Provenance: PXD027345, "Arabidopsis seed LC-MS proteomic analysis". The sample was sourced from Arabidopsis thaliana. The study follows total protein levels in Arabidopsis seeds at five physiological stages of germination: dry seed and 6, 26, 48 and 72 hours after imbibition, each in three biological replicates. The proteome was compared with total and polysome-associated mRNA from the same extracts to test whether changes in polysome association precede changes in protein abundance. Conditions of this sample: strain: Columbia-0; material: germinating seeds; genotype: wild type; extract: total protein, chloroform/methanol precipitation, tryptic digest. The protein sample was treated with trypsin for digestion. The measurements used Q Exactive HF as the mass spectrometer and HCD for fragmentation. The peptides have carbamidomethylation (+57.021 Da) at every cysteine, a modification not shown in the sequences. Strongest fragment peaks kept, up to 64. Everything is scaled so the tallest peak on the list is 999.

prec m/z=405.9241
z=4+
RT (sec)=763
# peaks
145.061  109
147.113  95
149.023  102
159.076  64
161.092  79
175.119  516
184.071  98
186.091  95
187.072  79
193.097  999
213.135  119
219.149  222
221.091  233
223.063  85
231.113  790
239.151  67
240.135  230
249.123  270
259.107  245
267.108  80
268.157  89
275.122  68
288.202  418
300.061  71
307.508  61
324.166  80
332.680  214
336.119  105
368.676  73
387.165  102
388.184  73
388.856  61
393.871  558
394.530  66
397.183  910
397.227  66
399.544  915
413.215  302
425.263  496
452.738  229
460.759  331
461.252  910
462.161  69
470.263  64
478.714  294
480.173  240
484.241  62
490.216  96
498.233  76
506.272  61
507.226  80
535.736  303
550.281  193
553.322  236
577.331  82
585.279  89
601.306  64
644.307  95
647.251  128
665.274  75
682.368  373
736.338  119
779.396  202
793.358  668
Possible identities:
#1 GSGYDAGGYGGEHHEK (0.99)
PTMs: none
Molecular formula: C68H93N21O26
Theoretical neutral mass: 1619.6601 Da
Matched intensity: 24%
Bonds covered: 9 of 15
Organism: Arabidopsis thaliana
Ion assignments:
| m/z | ion |
|---|---|
| 145.061 | b(2) |
| 147.113 | y(1) |
| 184.071 | b(3)-H2O |
| 336.119 | GYD internal |
| 368.676 | y(6)++ |
| 397.183 | y(7)++ |
| 413.215 | y(3) |
| 462.161 | b(5)-H2O |
| 478.714 | y(8)++ |
| 480.173 | b(5) |
| 507.226 | y(9)++ |
| 535.736 | y(10)++ |
| 736.338 | y(6) |
| 793.358 | y(7) |